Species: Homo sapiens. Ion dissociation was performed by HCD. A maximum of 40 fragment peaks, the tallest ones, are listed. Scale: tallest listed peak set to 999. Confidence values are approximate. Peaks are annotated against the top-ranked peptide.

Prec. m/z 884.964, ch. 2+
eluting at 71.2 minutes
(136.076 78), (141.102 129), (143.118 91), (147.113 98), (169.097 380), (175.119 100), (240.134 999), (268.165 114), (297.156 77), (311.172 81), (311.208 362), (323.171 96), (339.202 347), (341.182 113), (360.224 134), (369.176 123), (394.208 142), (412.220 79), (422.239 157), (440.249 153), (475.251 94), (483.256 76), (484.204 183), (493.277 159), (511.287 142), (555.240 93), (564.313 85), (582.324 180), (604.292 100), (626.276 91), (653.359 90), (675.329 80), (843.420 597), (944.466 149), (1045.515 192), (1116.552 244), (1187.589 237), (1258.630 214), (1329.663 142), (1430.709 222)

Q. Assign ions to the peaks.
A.
* 141.102 = a2
* 147.113 = y1
* 169.097 = b2
* 240.134 = b3
* 311.208 = a4
* 339.202 = b4
* 341.182 = int TPAA
* 360.224 = y4
* 369.176 = int PAAE
* 422.239 = b5-H2O
* 440.249 = b5
* 475.251 = y5
* 484.204 = int PAAED
* 493.277 = b6-H2O
* 511.287 = b6
* 555.240 = int PAAEDA
* 564.313 = b7-H2O
* 582.324 = b7
* 604.292 = y6
* 653.359 = b8
* 675.329 = y7
* 843.420 = y9
* 944.466 = y10
* 1045.515 = y11
* 1116.552 = y12
* 1187.589 = y13
* 1258.630 = y14
* 1329.663 = y15
* 1430.709 = y16

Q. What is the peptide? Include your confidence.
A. PAAVTAAAATTPAAEDAAAK 99%

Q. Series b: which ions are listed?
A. b2, b3, b4, b5, b6, b7 and b8.

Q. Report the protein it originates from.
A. Neuromodulin (GAP43, P17677), residues 171 to 190.

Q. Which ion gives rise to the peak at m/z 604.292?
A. The ion y6 accounts for m/z 604.292: the last 6 residues (EDAAAK), charge 1+.